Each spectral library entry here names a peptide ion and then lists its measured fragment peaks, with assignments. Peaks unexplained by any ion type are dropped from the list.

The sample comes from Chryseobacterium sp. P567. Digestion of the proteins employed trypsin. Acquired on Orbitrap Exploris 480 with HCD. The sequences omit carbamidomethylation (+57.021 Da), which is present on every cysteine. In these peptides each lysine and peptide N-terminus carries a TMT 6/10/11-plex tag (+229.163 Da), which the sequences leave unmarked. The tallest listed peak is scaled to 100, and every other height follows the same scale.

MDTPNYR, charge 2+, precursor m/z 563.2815
peak(112.09, 9) [R-NH3 immonium]
peak(136.08, 41) [Y immonium]
peak(158.09, 13) [y1-NH3]
peak(175.12, 51) [y1]
peak(212.10, 13) [internal-PN]
peak(230.17, 36) [tag ion]
peak(321.16, 12) [y2-NH3]
peak(333.22, 9) [a1]
peak(338.18, 7) [y2]
peak(361.21, 14) [b1]
peak(375.17, 5) [internal-PNY]
peak(435.20, 7) [y3-NH3]
peak(476.24, 81) [b2]
peak(532.25, 14) [y4-NH3]
peak(549.28, 26) [y4]
peak(559.28, 5) [b3-H2O]
peak(577.29, 60) [b3]
peak(633.30, 6) [y5-NH3]
peak(650.33, 100) [y5]
peak(760.38, 11) [a5]
peak(765.35, 14) [y6]
peak(788.38, 45) [b5]
ID confidence: 95%

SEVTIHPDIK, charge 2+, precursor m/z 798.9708
peak(110.07, 8) [H immonium]
peak(230.17, 30) [tag ion]
peak(317.20, 7) [b1]
peak(376.28, 22) [y1]
peak(418.25, 6) [a2]
peak(446.25, 23) [b2]
peak(489.36, 56) [y2]
peak(517.32, 8) [a3]
peak(545.31, 21) [b3]
peak(554.79, 4) [b8^2]
peak(587.36, 3) [y3-NH3]
peak(602.33, 5) [b9-H2O^2]
peak(604.39, 9) [y3]
peak(618.37, 4) [a4]
peak(628.35, 8) [b4-H2O]
peak(646.36, 50) [b4]
peak(701.44, 100) [y4]
peak(731.45, 9) [a5]
peak(741.44, 15) [b5-H2O]
peak(759.44, 48) [b5]
peak(789.97, 10) [parent-H2O^2]
peak(820.49, 7) [y5-H2O]
peak(838.50, 25) [y5]
peak(868.51, 13) [a6]
peak(896.50, 44) [b6]
peak(951.58, 6) [y6]
peak(1052.63, 10) [y7]
peak(1108.58, 19) [b8]
peak(1151.70, 6) [y8]
peak(1221.67, 4) [b9]
ID confidence: 99%

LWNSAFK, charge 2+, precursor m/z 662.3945
peak(159.09, 6) [W immonium]
peak(230.17, 100) [tag ion]
peak(315.26, 33) [a1]
peak(343.25, 62) [b1]
peak(376.28, 30) [y1]
peak(501.34, 8) [a2]
peak(523.34, 27) [y2]
peak(529.33, 17) [b2]
peak(594.38, 18) [y3]
peak(615.38, 5) [a3]
peak(643.38, 20) [b3]
peak(653.39, 7) [parent-H2O^2]
peak(653.88, 20) [parent-NH3^2]
peak(681.41, 26) [y4]
peak(702.41, 6) [a4]
peak(730.41, 16) [b4]
peak(773.45, 6) [a5]
peak(778.43, 4) [y5-NH3]
peak(795.46, 37) [y5]
peak(801.44, 19) [b5]
peak(920.52, 5) [a6]
peak(948.51, 13) [b6]
peak(964.51, 5) [y6-NH3]
peak(981.53, 56) [y6]
ID confidence: 99%